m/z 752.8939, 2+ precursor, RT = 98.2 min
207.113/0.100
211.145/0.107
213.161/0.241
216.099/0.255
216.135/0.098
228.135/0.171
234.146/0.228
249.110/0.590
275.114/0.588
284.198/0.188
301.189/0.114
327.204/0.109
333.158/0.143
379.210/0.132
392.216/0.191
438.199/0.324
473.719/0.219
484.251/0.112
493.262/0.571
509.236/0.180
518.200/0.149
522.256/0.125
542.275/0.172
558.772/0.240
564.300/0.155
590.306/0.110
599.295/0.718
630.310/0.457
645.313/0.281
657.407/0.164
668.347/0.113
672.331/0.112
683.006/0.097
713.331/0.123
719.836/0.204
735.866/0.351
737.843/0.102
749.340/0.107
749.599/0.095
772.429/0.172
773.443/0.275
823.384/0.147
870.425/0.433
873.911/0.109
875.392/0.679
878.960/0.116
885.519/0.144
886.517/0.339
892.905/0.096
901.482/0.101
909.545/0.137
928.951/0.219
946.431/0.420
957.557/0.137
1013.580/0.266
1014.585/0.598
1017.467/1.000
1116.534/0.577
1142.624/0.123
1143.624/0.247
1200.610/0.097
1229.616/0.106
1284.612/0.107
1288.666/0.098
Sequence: AGSFEGALDALLANR - 90%
Calculated monoisotopic mass: 1503.7682 Da; Share of listed intensity explained: 7%; Bonds covered: 6 of 14; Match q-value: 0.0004; Stretches of unproven order: A1-S3, G6-A7, A10-R15
Labelled peaks: [(1013.580, "y10+"), (216.099, "b3+"), (772.429, "y7+"), (657.407, "y6+"), (885.519, "y8+"), (1142.624, "y11+")]

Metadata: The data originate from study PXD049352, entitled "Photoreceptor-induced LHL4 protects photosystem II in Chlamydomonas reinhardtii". The sample was sourced from Chlamydomonas reinhardtii. The protein sample was treated with trypsin for digestion. Recorded on Orbitrap Exploris 480.